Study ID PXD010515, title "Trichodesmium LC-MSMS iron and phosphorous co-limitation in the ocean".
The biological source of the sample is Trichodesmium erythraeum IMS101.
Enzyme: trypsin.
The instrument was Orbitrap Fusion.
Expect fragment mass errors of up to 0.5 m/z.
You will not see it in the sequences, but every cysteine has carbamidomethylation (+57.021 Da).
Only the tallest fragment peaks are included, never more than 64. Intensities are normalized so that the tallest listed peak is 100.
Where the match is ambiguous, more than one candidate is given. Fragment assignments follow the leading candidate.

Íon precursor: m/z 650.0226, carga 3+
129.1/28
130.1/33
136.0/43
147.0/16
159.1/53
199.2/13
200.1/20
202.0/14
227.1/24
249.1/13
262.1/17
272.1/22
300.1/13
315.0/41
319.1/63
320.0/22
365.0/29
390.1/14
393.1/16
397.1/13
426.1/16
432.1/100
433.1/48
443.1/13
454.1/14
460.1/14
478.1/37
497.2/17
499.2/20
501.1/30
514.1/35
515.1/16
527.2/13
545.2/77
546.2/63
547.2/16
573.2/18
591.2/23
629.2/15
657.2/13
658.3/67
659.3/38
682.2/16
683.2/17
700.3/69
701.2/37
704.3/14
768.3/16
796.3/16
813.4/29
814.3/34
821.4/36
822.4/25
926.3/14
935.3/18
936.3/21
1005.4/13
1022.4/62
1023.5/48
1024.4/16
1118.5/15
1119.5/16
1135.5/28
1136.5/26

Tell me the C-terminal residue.
Residue: lysine (K).

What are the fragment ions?
147.0 [y1], 262.1 [y2], 319.1 [y3], 432.1 [y4], 545.2 [y5], 658.3 [y6], 821.4 [y7], 935.3 [y8], 1022.4 [y9], 1135.5 [y10], 200.1 [b2], 315.0 [b3], 514.1 [b5], 700.3 [b6], 813.4 [b7], 926.3 [b8], 1118.5 [y10-NH3], 497.2 [b5-NH3], 682.2 [b6-H2O], 683.2 [b6-NH3], 796.3 [b7-NH3], 136.0 [imm(Y)], 159.1 [imm(W)], 515.1 [b5 M+1], 659.3 [y6 M+1], 701.2 [b6 M+1], 1023.5 [y9 M+1], 1136.5 [y10 M+1]

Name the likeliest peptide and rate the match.
AKDAQWLLSNYLLLGDK
Confidence in the match: 0.99

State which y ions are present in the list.
y1, y2, y3, y4, y5, y6, y7, y8, y9 and y10.

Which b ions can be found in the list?
b2, b3, b5, b6, b7 and b8.